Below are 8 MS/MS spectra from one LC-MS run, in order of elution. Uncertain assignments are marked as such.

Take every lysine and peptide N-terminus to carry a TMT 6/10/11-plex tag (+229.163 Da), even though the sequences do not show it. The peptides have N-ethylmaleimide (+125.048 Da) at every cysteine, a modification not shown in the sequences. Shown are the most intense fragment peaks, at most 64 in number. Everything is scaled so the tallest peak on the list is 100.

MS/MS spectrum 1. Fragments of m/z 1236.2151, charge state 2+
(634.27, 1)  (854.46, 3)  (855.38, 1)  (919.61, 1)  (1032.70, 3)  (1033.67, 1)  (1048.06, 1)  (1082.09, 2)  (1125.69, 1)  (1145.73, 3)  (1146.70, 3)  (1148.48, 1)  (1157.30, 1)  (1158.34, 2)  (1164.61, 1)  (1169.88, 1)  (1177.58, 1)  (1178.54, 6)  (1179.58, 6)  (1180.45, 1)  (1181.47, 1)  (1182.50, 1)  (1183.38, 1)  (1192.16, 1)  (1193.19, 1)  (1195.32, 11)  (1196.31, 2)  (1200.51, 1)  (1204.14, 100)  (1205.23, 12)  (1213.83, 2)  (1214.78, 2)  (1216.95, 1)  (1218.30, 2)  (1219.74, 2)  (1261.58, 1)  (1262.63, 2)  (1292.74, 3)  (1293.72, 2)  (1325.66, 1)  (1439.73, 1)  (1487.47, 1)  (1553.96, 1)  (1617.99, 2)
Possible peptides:
- FKGQILM[Oxidation]PNIGYGSNK isolated at M+1 (85%)
Marked peaks:
(634.27, 1) [?]  (854.46, 3) [y6+]  (855.38, 1) [y6+ isotope]  (919.61, 1) [?]  (1032.70, 3) [b5+]  (1033.67, 1) [b5+ isotope]  (1048.06, 1) [?]  (1082.09, 2) [?]  (1125.69, 1) [?]  (1145.73, 3) [b6+]  (1146.70, 3) [?]  (1148.48, 1) [?]  (1157.30, 1) [?]  (1158.34, 2) [?]  (1164.61, 1) [?]  (1169.88, 1) [?]  (1177.58, 1) [?]  (1178.54, 6) [y9+]  (1179.58, 6) [?]  (1180.45, 1) [?]  (1181.47, 1) [?]  (1182.50, 1) [?]  (1183.38, 1) [?]  (1192.16, 1) [?]  (1193.19, 1) [?]  (1195.32, 11) [?]  (1196.31, 2) [?]  (1200.51, 1) [?]  (1204.14, 100) [?]  (1205.23, 12) [?]  (1213.83, 2) [?]  (1214.78, 2) [?]  (1216.95, 1) [?]  (1218.30, 2) [?]  (1219.74, 2) [?]  (1261.58, 1) [?]  (1262.63, 2) [?]  (1292.74, 3) [b7+]  (1293.72, 2) [b7+ isotope]  (1325.66, 1) [?]  (1439.73, 1) [?]  (1487.47, 1) [?]  (1553.96, 1) [?]  (1617.99, 2) [?]

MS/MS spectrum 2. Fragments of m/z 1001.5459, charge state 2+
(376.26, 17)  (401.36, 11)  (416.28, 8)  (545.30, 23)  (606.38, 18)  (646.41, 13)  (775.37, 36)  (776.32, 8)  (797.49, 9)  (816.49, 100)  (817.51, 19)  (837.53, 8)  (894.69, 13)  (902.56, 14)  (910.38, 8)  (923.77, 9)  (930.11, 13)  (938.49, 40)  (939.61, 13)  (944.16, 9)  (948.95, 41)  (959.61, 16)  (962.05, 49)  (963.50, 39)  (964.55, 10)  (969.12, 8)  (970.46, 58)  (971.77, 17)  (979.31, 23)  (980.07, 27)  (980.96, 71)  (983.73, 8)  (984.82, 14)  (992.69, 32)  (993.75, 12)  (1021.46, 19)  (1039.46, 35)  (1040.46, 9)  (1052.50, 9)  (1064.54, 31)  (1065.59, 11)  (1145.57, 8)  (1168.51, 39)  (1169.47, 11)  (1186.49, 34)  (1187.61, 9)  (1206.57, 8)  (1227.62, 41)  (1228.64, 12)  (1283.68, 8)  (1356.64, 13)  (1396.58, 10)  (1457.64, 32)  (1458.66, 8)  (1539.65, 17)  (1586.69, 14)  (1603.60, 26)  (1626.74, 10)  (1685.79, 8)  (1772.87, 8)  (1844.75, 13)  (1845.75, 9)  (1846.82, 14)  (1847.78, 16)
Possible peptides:
- SVETEYTFPLTEK (99%)
Marked peaks:
(376.26, 17) [y1+]  (401.36, 11) [?]  (416.28, 8) [b2+]  (545.30, 23) [b3+]  (606.38, 18) [y3+]  (646.41, 13) [b4+]  (775.37, 36) [b5+]  (776.32, 8) [b5+ isotope]  (797.49, 9) [?]  (816.49, 100) [y5+]  (817.51, 19) [y5+ isotope]  (837.53, 8) [?]  (894.69, 13) [?]  (902.56, 14) [?]  (910.38, 8) [a6+]  (923.77, 9) [?]  (930.11, 13) [?]  (938.49, 40) [b6+]  (939.61, 13) [b6+ isotope]  (944.16, 9) [?]  (948.95, 41) [?]  (959.61, 16) [?]  (962.05, 49) [?]  (963.50, 39) [y6+]  (964.55, 10) [y6+ isotope]  (969.12, 8) [?]  (970.46, 58) [?]  (971.77, 17) [?]  (979.31, 23) [?]  (980.07, 27) [?]  (980.96, 71) [?]  (983.73, 8) [?]  (984.82, 14) [?]  (992.69, 32) [precursor-H2O++]  (993.75, 12) [?]  (1021.46, 19) [b7-H2O+]  (1039.46, 35) [b7+]  (1040.46, 9) [b7+ isotope]  (1052.50, 9) [?]  (1064.54, 31) [y7+]  (1065.59, 11) [y7+ isotope]  (1145.57, 8) [?]  (1168.51, 39) [b8-H2O+]  (1169.47, 11) [b8-H2O+ isotope]  (1186.49, 34) [b8+]  (1187.61, 9) [b8+ isotope]  (1206.57, 8) [?]  (1227.62, 41) [y8+]  (1228.64, 12) [y8+ isotope]  (1283.68, 8) [b9+]  (1356.64, 13) [y9+]  (1396.58, 10) [b10+]  (1457.64, 32) [y10+]  (1458.66, 8) [y10+ isotope]  (1539.65, 17) [?]  (1586.69, 14) [y11+]  (1603.60, 26) [?]  (1626.74, 10) [b12+]  (1685.79, 8) [y12+]  (1772.87, 8) [?]  (1844.75, 13) [?]  (1845.75, 9) [?]  (1846.82, 14) [?]  (1847.78, 16) [?]

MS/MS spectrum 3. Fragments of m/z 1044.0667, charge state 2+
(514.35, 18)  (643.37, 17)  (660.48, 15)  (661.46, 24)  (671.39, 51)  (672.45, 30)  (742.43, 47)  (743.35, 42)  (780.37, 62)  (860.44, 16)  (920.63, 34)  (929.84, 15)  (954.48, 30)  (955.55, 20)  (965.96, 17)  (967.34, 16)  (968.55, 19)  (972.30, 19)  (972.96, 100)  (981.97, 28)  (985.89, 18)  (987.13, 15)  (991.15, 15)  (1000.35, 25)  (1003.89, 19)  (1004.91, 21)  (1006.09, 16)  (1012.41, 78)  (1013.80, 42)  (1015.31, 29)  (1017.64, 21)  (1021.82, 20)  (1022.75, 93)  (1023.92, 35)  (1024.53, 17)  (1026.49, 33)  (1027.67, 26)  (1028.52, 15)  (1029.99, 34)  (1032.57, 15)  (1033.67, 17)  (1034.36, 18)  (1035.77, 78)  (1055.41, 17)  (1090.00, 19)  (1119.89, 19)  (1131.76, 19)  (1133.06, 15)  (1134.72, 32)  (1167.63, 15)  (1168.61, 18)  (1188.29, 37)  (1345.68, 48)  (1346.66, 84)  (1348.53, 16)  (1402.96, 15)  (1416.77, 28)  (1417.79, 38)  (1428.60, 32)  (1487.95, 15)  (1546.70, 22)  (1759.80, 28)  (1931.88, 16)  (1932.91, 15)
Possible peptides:
- VNVEAPNVN[Deamidated]MEGLGGK (45%)
- VNVEAPN[Deamidated]VNMEGLGGK (20%)
Positional isomers that this scan does not fully resolve.
Marked peaks under the best match:
(514.35, 18) [a3+]  (643.37, 17) [a4+ or y5-NH3+]  (660.48, 15) [y5+]  (661.46, 24) [?]  (671.39, 51) [b4+]  (672.45, 30) [?]  (742.43, 47) [b5+]  (743.35, 42) [?]  (780.37, 62) [?]  (860.44, 16) [?]  (920.63, 34) [y7+]  (929.84, 15) [?]  (954.48, 30) [?]  (955.55, 20) [?]  (965.96, 17) [?]  (967.34, 16) [?]  (968.55, 19) [?]  (972.30, 19) [?]  (972.96, 100) [?]  (981.97, 28) [?]  (985.89, 18) [?]  (987.13, 15) [?]  (991.15, 15) [?]  (1000.35, 25) [?]  (1003.89, 19) [?]  (1004.91, 21) [?]  (1006.09, 16) [?]  (1012.41, 78) [?]  (1013.80, 42) [?]  (1015.31, 29) [?]  (1017.64, 21) [y8-H2O+]  (1021.82, 20) [?]  (1022.75, 93) [?]  (1023.92, 35) [?]  (1024.53, 17) [?]  (1026.49, 33) [?]  (1027.67, 26) [?]  (1028.52, 15) [?]  (1029.99, 34) [?]  (1032.57, 15) [?]  (1033.67, 17) [?]  (1034.36, 18) [?]  (1035.77, 78) [?]  (1055.41, 17) [?]  (1090.00, 19) [?]  (1119.89, 19) [?]  (1131.76, 19) [?]  (1133.06, 15) [?]  (1134.72, 32) [y9+]  (1167.63, 15) [b9+]  (1168.61, 18) [?]  (1188.29, 37) [?]  (1345.68, 48) [y11+]  (1346.66, 84) [?]  (1348.53, 16) [?]  (1402.96, 15) [?]  (1416.77, 28) [y12+]  (1417.79, 38) [?]  (1428.60, 32) [?]  (1487.95, 15) [?]  (1546.70, 22) [?]  (1759.80, 28) [?]  (1931.88, 16) [?]  (1932.91, 15) [?]

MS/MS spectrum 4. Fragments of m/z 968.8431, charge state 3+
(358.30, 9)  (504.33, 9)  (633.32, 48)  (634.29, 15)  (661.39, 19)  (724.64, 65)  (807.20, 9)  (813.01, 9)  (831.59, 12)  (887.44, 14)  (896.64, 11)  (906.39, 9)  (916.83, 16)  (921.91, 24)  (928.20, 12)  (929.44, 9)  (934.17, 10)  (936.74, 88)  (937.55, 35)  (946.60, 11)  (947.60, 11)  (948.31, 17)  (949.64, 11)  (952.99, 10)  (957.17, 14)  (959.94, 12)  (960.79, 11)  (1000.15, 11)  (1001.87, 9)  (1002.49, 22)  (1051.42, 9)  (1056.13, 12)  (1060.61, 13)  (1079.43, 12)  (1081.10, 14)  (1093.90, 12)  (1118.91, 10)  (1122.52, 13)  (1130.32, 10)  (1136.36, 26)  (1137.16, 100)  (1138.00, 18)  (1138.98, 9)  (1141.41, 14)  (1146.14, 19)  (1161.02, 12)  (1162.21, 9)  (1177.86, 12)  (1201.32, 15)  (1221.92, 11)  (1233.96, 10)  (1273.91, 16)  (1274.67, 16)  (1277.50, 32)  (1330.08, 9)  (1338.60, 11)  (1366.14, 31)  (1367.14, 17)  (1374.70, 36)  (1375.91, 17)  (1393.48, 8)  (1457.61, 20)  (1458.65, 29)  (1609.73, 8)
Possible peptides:
- QVQSLTCEVDALKGTN[Deamidated]ESLER (95%)
Marked peaks:
(358.30, 9) [b1+]  (504.33, 9) [y4+]  (633.32, 48) [y5+]  (634.29, 15) [y5+ isotope]  (661.39, 19) [?]  (724.64, 65) [y11++]  (807.20, 9) [?]  (813.01, 9) [?]  (831.59, 12) [y13++]  (887.44, 14) [?]  (896.64, 11) [?]  (906.39, 9) [y8+]  (916.83, 16) [?]  (921.91, 24) [?]  (928.20, 12) [?]  (929.44, 9) [?]  (934.17, 10) [?]  (936.74, 88) [?]  (937.55, 35) [?]  (946.60, 11) [?]  (947.60, 11) [?]  (948.31, 17) [?]  (949.64, 11) [?]  (952.99, 10) [?]  (957.17, 14) [?]  (959.94, 12) [?]  (960.79, 11) [?]  (1000.15, 11) [b13++]  (1001.87, 9) [?]  (1002.49, 22) [?]  (1051.42, 9) [?]  (1056.13, 12) [?]  (1060.61, 13) [y16++]  (1079.43, 12) [b15++]  (1081.10, 14) [?]  (1093.90, 12) [?]  (1118.91, 10) [?]  (1122.52, 13) [?]  (1130.32, 10) [?]  (1136.36, 26) [?]  (1137.16, 100) [?]  (1138.00, 18) [?]  (1138.98, 9) [?]  (1141.41, 14) [?]  (1146.14, 19) [?]  (1161.02, 12) [y18++]  (1162.21, 9) [?]  (1177.86, 12) [?]  (1201.32, 15) [b17++]  (1221.92, 11) [?]  (1233.96, 10) [?]  (1273.91, 16) [?]  (1274.67, 16) [?]  (1277.50, 32) [?]  (1330.08, 9) [?]  (1338.60, 11) [?]  (1366.14, 31) [b20++]  (1367.14, 17) [?]  (1374.70, 36) [?]  (1375.91, 17) [?]  (1393.48, 8) [?]  (1457.61, 20) [b10+]  (1458.65, 29) [?]  (1609.73, 8) [?]

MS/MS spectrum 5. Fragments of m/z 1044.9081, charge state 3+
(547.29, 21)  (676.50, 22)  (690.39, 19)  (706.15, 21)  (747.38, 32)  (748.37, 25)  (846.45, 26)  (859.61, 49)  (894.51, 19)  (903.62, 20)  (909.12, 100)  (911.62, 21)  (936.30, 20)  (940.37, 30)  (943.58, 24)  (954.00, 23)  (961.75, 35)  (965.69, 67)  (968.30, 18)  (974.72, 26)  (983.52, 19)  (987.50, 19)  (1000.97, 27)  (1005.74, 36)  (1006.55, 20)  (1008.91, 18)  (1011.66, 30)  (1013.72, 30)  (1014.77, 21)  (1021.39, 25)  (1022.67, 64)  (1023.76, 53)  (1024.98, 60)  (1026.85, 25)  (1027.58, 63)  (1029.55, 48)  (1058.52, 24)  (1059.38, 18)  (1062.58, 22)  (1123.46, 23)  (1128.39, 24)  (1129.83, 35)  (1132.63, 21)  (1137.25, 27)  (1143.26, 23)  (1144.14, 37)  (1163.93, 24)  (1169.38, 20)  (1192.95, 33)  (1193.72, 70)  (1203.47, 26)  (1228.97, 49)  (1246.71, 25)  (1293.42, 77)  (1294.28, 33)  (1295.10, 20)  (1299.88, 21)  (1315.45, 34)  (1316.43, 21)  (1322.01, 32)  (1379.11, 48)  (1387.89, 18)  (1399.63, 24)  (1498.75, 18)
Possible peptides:
- KTFPTVNPSTGEVICQ[Deamidated]VAEGNK (85%)
- KTFPTVN[Deamidated]PSTGEVICQVAEGNK (5%)
Positional isomers that this scan does not fully resolve.
Marked peaks under the best match:
(547.29, 21) [y3+]  (676.50, 22) [y4+]  (690.39, 19) [?]  (706.15, 21) [?]  (747.38, 32) [y5+]  (748.37, 25) [?]  (846.45, 26) [y6+]  (859.61, 49) [b12++]  (894.51, 19) [?]  (903.62, 20) [?]  (909.12, 100) [b13++]  (911.62, 21) [?]  (936.30, 20) [?]  (940.37, 30) [?]  (943.58, 24) [?]  (954.00, 23) [?]  (961.75, 35) [?]  (965.69, 67) [b14++]  (968.30, 18) [?]  (974.72, 26) [?]  (983.52, 19) [?]  (987.50, 19) [?]  (1000.97, 27) [y16++]  (1005.74, 36) [?]  (1006.55, 20) [?]  (1008.91, 18) [?]  (1011.66, 30) [?]  (1013.72, 30) [?]  (1014.77, 21) [?]  (1021.39, 25) [?]  (1022.67, 64) [?]  (1023.76, 53) [?]  (1024.98, 60) [?]  (1026.85, 25) [?]  (1027.58, 63) [?]  (1029.55, 48) [?]  (1058.52, 24) [?]  (1059.38, 18) [?]  (1062.58, 22) [?]  (1123.46, 23) [?]  (1128.39, 24) [?]  (1129.83, 35) [?]  (1132.63, 21) [b6+]  (1137.25, 27) [?]  (1143.26, 23) [?]  (1144.14, 37) [b16++]  (1163.93, 24) [?]  (1169.38, 20) [?]  (1192.95, 33) [?]  (1193.72, 70) [b17++]  (1203.47, 26) [y8+]  (1228.97, 49) [b18++]  (1246.71, 25) [b7+]  (1293.42, 77) [?]  (1294.28, 33) [?]  (1295.10, 20) [?]  (1299.88, 21) [?]  (1315.45, 34) [?]  (1316.43, 21) [?]  (1322.01, 32) [b20++]  (1379.11, 48) [b21++]  (1387.89, 18) [?]  (1399.63, 24) [?]  (1498.75, 18) [?]

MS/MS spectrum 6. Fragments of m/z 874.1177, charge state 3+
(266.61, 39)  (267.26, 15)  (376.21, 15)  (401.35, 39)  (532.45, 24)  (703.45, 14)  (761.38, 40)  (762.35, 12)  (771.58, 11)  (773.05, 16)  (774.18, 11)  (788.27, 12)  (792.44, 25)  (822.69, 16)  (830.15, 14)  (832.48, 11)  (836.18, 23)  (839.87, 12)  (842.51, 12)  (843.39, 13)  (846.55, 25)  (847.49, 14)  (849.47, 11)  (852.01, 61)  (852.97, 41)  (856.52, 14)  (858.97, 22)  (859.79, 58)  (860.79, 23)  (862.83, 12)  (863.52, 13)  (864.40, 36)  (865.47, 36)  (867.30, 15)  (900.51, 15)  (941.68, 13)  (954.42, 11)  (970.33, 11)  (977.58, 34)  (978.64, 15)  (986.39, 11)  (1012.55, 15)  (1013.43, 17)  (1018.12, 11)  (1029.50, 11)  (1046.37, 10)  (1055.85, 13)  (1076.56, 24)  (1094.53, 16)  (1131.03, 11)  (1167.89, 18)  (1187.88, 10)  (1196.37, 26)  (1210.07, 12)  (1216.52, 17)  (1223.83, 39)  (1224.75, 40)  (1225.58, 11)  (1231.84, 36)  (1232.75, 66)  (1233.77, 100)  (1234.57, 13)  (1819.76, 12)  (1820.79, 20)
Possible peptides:
- GFTTCIVTNNWLDD[Dehydrated]GDKR (40%)
- GFTTCIVTNNWLDDGD[Dehydrated]KR (40%)
- GFTTCIVTNNWLD[Dehydrated]DGDKR (10%)
Positional isomers that this scan does not fully resolve.
Marked peaks under the best match:
(266.61, 39) [y2++]  (267.26, 15) [?]  (376.21, 15) [?]  (401.35, 39) [y5++]  (532.45, 24) [y2+]  (703.45, 14) [b10++]  (761.38, 40) [?]  (762.35, 12) [?]  (771.58, 11) [?]  (773.05, 16) [y11++]  (774.18, 11) [?]  (788.27, 12) [?]  (792.44, 25) [?]  (822.69, 16) [y12++]  (830.15, 14) [?]  (832.48, 11) [?]  (836.18, 23) [?]  (839.87, 12) [?]  (842.51, 12) [?]  (843.39, 13) [?]  (846.55, 25) [b5-H2O+]  (847.49, 14) [b5-H2O+ isotope]  (849.47, 11) [?]  (852.01, 61) [?]  (852.97, 41) [?]  (856.52, 14) [?]  (858.97, 22) [?]  (859.79, 58) [?]  (860.79, 23) [?]  (862.83, 12) [?]  (863.52, 13) [?]  (864.40, 36) [b5+]  (865.47, 36) [?]  (867.30, 15) [?]  (900.51, 15) [?]  (941.68, 13) [?]  (954.42, 11) [?]  (970.33, 11) [?]  (977.58, 34) [b6+]  (978.64, 15) [b6+ isotope]  (986.39, 11) [?]  (1012.55, 15) [y7-NH3+]  (1013.43, 17) [?]  (1018.12, 11) [?]  (1029.50, 11) [y7+]  (1046.37, 10) [?]  (1055.85, 13) [?]  (1076.56, 24) [b7+]  (1094.53, 16) [y16++]  (1131.03, 11) [?]  (1167.89, 18) [y17++]  (1187.88, 10) [?]  (1196.37, 26) [?]  (1210.07, 12) [?]  (1216.52, 17) [?]  (1223.83, 39) [b17++]  (1224.75, 40) [?]  (1225.58, 11) [?]  (1231.84, 36) [?]  (1232.75, 66) [?]  (1233.77, 100) [?]  (1234.57, 13) [?]  (1819.76, 12) [b13+]  (1820.79, 20) [?]

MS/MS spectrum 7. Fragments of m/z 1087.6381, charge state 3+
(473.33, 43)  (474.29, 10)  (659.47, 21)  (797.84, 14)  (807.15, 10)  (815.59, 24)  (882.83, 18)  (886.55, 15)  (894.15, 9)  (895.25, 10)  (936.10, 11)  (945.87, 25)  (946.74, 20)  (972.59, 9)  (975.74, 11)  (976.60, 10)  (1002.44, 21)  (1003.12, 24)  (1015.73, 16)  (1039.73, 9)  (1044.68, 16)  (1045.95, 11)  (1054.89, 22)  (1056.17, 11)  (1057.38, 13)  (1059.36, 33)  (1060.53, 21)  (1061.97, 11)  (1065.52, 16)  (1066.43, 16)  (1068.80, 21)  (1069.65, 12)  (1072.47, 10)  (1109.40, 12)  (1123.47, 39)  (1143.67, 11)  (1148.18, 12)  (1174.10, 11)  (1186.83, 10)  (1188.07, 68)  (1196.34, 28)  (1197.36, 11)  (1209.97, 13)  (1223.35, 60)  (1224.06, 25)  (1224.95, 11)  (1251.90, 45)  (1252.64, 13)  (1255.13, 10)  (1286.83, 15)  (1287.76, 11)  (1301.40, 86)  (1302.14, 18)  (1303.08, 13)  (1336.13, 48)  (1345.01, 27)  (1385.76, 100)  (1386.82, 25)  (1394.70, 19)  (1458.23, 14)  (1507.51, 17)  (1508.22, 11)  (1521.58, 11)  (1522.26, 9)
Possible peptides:
- KGLTVVTRSPDSSNVASSTVGTALPK isolated at M+1 (60%)
Marked peaks:
(473.33, 43) [y2+]  (474.29, 10) [y2+ isotope]  (659.47, 21) [?]  (797.84, 14) [?]  (807.15, 10) [b11++]  (815.59, 24) [y6+]  (882.83, 18) [?]  (886.55, 15) [?]  (894.15, 9) [b13++]  (895.25, 10) [?]  (936.10, 11) [?]  (945.87, 25) [?]  (946.74, 20) [?]  (972.59, 9) [?]  (975.74, 11) [?]  (976.60, 10) [?]  (1002.44, 21) [?]  (1003.12, 24) [?]  (1015.73, 16) [y8+]  (1039.73, 9) [b6-NH3+]  (1044.68, 16) [?]  (1045.95, 11) [?]  (1054.89, 22) [?]  (1056.17, 11) [?]  (1057.38, 13) [?]  (1059.36, 33) [?]  (1060.53, 21) [?]  (1061.97, 11) [?]  (1065.52, 16) [?]  (1066.43, 16) [?]  (1068.80, 21) [?]  (1069.65, 12) [?]  (1072.47, 10) [?]  (1109.40, 12) [?]  (1123.47, 39) [b18++]  (1143.67, 11) [?]  (1148.18, 12) [?]  (1174.10, 11) [b19++]  (1186.83, 10) [?]  (1188.07, 68) [?]  (1196.34, 28) [?]  (1197.36, 11) [?]  (1209.97, 13) [?]  (1223.35, 60) [b20++]  (1224.06, 25) [?]  (1224.95, 11) [?]  (1251.90, 45) [b21++]  (1252.64, 13) [y23++]  (1255.13, 10) [?]  (1286.83, 15) [?]  (1287.76, 11) [?]  (1301.40, 86) [?]  (1302.14, 18) [b22++]  (1303.08, 13) [?]  (1336.13, 48) [?]  (1345.01, 27) [?]  (1385.76, 100) [b24-H2O++ or b24-NH3++]  (1386.82, 25) [?]  (1394.70, 19) [b24++]  (1458.23, 14) [?]  (1507.51, 17) [?]  (1508.22, 11) [?]  (1521.58, 11) [?]  (1522.26, 9) [?]

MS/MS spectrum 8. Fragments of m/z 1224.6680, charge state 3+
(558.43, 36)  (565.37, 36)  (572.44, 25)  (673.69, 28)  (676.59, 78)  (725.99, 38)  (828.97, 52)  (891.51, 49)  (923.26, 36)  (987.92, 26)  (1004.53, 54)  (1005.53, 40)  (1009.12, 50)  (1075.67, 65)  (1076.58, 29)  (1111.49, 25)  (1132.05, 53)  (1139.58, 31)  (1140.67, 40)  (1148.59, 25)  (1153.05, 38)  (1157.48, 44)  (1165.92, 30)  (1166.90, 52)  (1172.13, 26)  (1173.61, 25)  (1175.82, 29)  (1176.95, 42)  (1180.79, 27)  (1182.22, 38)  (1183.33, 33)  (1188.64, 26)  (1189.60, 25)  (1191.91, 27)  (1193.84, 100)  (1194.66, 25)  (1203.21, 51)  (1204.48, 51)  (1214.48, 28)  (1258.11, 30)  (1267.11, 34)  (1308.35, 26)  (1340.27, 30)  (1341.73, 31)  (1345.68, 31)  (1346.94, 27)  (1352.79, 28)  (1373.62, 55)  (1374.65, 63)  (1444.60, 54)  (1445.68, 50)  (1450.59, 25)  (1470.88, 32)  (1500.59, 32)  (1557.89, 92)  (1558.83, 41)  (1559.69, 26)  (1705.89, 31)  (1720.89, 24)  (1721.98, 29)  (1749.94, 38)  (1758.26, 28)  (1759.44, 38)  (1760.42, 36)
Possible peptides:
- CGGPLKPDVVFFGDTVN[Deamidated]PDKVDFVHR (70%)
- CGGPLKPDVVFFGDTVNPDKVDFVHR isolated at M+1 (20%)
A deamidated peptide is hard to tell from a heavier isotope of the unmodified one.
Marked peaks under the best match:
(558.43, 36) [y4+]  (565.37, 36) [y7++]  (572.44, 25) [b3+]  (673.69, 28) [?]  (676.59, 78) [b8++]  (725.99, 38) [b9++]  (828.97, 52) [y12++]  (891.51, 49) [?]  (923.26, 36) [?]  (987.92, 26) [?]  (1004.53, 54) [?]  (1005.53, 40) [?]  (1009.12, 50) [?]  (1075.67, 65) [?]  (1076.58, 29) [?]  (1111.49, 25) [?]  (1132.05, 53) [?]  (1139.58, 31) [b6+]  (1140.67, 40) [?]  (1148.59, 25) [?]  (1153.05, 38) [?]  (1157.48, 44) [?]  (1165.92, 30) [b17++]  (1166.90, 52) [?]  (1172.13, 26) [?]  (1173.61, 25) [?]  (1175.82, 29) [?]  (1176.95, 42) [?]  (1180.79, 27) [?]  (1182.22, 38) [?]  (1183.33, 33) [?]  (1188.64, 26) [?]  (1189.60, 25) [?]  (1191.91, 27) [?]  (1193.84, 100) [?]  (1194.66, 25) [?]  (1203.21, 51) [?]  (1204.48, 51) [?]  (1214.48, 28) [b18++]  (1258.11, 30) [?]  (1267.11, 34) [y20++]  (1308.35, 26) [?]  (1340.27, 30) [?]  (1341.73, 31) [y9+]  (1345.68, 31) [?]  (1346.94, 27) [?]  (1352.79, 28) [?]  (1373.62, 55) [?]  (1374.65, 63) [?]  (1444.60, 54) [?]  (1445.68, 50) [?]  (1450.59, 25) [b20++ or b9+]  (1470.88, 32) [?]  (1500.59, 32) [b21++]  (1557.89, 92) [b22++]  (1558.83, 41) [?]  (1559.69, 26) [?]  (1705.89, 31) [?]  (1720.89, 24) [?]  (1721.98, 29) [?]  (1749.94, 38) [?]  (1758.26, 28) [?]  (1759.44, 38) [?]  (1760.42, 36) [?]

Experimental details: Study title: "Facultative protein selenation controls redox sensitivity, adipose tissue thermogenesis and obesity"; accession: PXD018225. Sample from Mus musculus. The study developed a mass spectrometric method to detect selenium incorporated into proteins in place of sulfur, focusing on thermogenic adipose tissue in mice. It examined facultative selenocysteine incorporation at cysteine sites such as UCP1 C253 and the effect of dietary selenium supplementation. For digestion, trypsin was used. The fragmentation method was CID, and the measurements were made on LTQ Orbitrap Velos. Fragments were measured at unit resolution, so match them within 0.5 m/z.